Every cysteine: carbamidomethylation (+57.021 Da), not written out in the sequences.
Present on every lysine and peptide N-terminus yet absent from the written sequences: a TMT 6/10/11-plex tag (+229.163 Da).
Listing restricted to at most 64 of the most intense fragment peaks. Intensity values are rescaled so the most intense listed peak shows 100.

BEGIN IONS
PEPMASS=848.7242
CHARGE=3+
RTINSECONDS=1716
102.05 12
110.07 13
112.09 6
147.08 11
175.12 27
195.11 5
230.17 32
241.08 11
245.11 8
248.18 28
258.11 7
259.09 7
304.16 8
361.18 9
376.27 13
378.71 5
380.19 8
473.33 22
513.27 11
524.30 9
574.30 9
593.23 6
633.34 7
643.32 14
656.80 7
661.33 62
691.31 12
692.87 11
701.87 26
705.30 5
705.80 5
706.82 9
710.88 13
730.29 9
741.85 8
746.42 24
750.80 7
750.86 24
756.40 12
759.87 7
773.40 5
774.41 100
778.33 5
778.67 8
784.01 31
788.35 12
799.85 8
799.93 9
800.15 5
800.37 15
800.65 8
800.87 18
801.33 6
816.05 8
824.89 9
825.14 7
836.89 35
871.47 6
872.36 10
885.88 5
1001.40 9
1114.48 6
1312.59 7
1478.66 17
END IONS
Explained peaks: 175.12 -> y1 +R, 304.16 -> y2 +E, 593.23 -> y4 +CE, 730.29 -> y5 +H, 801.33 -> y6 +A, 872.36 -> y7 +A, 1001.40 -> y8 +E, 1114.48 -> y9 +L, 1312.59 -> y11 +PT, 656.80 -> y11^2, 885.88 -> y15^2, 574.30 -> b3 +TEN, 661.33 -> b4 +S, 774.41 -> b5 +L, 871.47 -> b6 +P, 691.31 -> y12-98^2, 1478.66 -> y13-98, 788.35 -> y14-98^2, 836.89 -> y15-98^2, 643.32 -> b4-18, 756.40 -> b5-18, 633.34 -> a4, 746.42 -> a5, 195.11 -> int(PP), 241.08 -> int(EE-18), 259.09 -> int(EE), 102.05 -> Imm-E, 110.07 -> Imm-H, 112.09 -> Imm-R-17, 230.17 -> cleaved tag
Peptide: TENSLPPPS[Phospho]PTLEAAHCEER
Reliability: 0.99
PTMs: phosphorylation on S9 | Formula: C101[13C]4H168N28[15N]O40PS | Calculated monoisotopic mass: 2543.1566 Da | Intensity explained: 56% | Backbone bonds with an ion: 13 of 19 | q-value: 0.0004 | Protein: Rab GTPase-binding effector protein 2 (rabep2, F1Q793) | Protein positions: 318-337 | Stretches of unproven order: T1-N3, P7-S9, P10-T11, C17-E18

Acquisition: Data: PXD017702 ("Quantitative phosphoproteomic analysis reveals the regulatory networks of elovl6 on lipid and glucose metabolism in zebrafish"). Sample from Danio rerio. Digestion of the proteins employed trypsin. Spectra were recorded on Q Exactive Plus using HCD fragmentation.